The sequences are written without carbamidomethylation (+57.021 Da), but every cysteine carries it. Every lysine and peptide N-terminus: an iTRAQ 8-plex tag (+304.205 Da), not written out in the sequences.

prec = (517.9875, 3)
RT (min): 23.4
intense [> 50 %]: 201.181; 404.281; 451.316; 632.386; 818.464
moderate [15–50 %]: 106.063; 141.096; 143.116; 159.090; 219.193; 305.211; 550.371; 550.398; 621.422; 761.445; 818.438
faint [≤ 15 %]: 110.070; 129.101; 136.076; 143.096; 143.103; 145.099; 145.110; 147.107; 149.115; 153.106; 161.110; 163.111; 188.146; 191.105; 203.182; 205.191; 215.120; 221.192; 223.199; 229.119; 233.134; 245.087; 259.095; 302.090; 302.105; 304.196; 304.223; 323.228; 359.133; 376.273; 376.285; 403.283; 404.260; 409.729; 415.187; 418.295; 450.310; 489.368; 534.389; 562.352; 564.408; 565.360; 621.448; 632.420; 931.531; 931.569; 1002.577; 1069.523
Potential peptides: {"VLDEGIAVK": "99%"}
Mods: only the fixed ones | Elemental formula: C56[13C]14H122N16[15N]2O20 | Mass error: -5.6 ppm | Neutral mass: 1550.941 Da | Order not shown by the fragments: L2-D3
Peak assignments: 451.316 -> y1+; 818.464 -> b5+; 404.281 -> b1+; 632.386 -> b3+; 621.422 -> y3+; 305.211 -> tag ion; 550.398 -> y2+; 761.445 -> b4+; 1002.577 -> b7+; 376.285 -> a1+; 931.531 -> b6+; 229.119 -> internal-LD; 489.368 -> a2+

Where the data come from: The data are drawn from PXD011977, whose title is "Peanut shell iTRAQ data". Species sampled: Arachis hypogaea. The sample: run type: fraction series; material: shell; extract: high-pH reversed-phase peptide fraction; itraq channels: mixed treatment conditions. The enzyme used for digestion was trypsin. Acquisition instrument: TripleTOF 5600.